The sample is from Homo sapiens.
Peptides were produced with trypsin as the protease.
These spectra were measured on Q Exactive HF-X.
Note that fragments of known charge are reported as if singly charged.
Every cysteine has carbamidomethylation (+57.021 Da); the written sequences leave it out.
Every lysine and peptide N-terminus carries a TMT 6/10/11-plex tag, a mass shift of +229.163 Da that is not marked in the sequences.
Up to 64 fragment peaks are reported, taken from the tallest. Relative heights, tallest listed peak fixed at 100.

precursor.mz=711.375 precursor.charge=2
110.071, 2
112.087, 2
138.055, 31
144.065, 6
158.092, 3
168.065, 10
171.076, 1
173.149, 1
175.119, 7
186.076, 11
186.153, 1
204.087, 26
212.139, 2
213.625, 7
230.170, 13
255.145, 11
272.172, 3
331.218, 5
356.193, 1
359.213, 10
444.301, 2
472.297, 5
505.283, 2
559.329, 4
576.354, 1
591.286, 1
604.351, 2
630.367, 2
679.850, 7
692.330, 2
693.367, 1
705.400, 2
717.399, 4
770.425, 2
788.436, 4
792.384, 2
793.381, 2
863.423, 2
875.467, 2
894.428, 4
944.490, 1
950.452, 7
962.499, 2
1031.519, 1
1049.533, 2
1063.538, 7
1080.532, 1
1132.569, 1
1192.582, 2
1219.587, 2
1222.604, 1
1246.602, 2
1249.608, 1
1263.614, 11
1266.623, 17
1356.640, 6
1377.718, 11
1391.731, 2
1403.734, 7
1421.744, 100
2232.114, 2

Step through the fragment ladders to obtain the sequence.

Precursor m/z 711.375, charge 2+, neutral mass 1420.735 Da.

From the C-terminus, the y series, with water plus one proton (19.018) as its origin:
y1 175.119: +156.101 = R
y2 272.172: +97.053 = P
y? 792.384: +520.212 = an open gap
y? 863.423: +71.039 = A
y? 950.452: +87.029 = S
y? 1063.538: +113.086 = L/I
Intact peptide (MH+) less the final y ion: 358.20 = E with the terminal +229.16

b series, N-terminal residue first, counted from a proton (1.007):
b1 359.213: +358.206 = E with the terminal +229.16
b2 472.297: +113.084 = L/I
b3 559.329: +87.032 = S
b4 630.367: +71.038 = A
b5 717.399: +87.032 = S
b6 788.436: +71.037 = A
b7 875.467: +87.031 = S
b8 962.499: +87.032 = S
b9 1049.533: +87.034 = S
Delta mass, final b ion to full peptide (MH+ minus water): 354.20 = an open gap

Joining the ladders at b 1049.533 and y 272.172: 101.05 = T

Match = ELSASASSSTPR, mass (calc.) = 1420.736 Da. The ladders do not distinguish L from I.

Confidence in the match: firm
Fragment annotation:
112.087  R-NH3 immonium
158.092  y1-NH3
175.119  y1
230.170  intact tag
255.145  y2-NH3
272.172  y2
331.218  a1
356.193  y3-NH3
359.213  b1
444.301  a2
472.297  b2
559.329  b3
630.367  b4
717.399  b5
770.425  b6-H2O
788.436  b6
792.384  y8
863.423  y9
875.467  b7
944.490  b8-H2O
950.452  y10
962.499  b8
1031.519  b9-H2O
1049.533  b9
1063.538  y11
1132.569  b10-H2O
1421.744  precursor